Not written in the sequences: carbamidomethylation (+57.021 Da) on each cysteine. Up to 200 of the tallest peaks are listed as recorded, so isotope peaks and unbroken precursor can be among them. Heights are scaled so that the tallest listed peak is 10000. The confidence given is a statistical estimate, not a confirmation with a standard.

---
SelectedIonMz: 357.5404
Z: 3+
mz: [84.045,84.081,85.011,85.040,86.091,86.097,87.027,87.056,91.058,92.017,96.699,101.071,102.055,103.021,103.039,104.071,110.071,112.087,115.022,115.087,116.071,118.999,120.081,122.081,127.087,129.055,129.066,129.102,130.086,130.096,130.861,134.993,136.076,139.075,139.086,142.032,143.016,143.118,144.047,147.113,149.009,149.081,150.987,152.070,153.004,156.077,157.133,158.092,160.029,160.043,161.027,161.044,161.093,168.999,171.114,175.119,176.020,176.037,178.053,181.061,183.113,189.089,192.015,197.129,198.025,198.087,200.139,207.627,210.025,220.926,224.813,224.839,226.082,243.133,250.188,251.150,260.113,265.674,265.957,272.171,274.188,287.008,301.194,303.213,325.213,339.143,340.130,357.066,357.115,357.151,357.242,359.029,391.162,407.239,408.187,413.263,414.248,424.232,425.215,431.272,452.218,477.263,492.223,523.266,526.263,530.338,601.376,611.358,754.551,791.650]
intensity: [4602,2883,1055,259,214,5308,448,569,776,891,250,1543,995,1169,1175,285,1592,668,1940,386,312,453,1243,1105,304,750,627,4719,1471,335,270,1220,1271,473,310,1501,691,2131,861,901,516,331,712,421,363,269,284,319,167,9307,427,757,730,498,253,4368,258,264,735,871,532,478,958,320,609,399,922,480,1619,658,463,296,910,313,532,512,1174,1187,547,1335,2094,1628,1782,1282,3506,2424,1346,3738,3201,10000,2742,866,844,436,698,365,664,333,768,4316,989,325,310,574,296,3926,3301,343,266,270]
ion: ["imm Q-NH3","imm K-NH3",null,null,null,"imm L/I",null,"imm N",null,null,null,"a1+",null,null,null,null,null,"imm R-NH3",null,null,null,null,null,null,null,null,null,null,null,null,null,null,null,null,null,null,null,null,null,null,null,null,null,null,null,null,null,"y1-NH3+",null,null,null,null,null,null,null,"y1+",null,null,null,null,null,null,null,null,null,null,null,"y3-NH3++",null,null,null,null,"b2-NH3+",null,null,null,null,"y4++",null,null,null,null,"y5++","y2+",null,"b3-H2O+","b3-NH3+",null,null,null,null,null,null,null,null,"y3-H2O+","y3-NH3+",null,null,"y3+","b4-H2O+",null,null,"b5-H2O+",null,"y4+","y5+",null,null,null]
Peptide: QNNIAVQKR
ID confidence: 99%
Molecular formula: C44H79N17O14; Monoisotopic mass: 1069.5992 Da; Precursor error: +0.1 ppm; Matched intensity: 32%; Bonds covered: 5 of 8; From protein: Eukaryotic translation initiation factor 3 subunit C (NIP1, P32497); Precursor neutral mass: 1069.599 Da; Order not shown by the fragments: Q1-I4

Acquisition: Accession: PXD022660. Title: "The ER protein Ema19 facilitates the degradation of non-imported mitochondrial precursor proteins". Organisms in this study: Chlamydomonas reinhardtii and Saccharomyces cerevisiae. Recorded for this sample: material: cell lysate; medium: full medium with 2% glucose; extract: GFP-Trap co-immunoprecipitation, on-bead tryptic digest. The sample was digested using trypsin. Instrument = Q Exactive HF. Charge deconvolution was applied to those fragments whose charge was readable.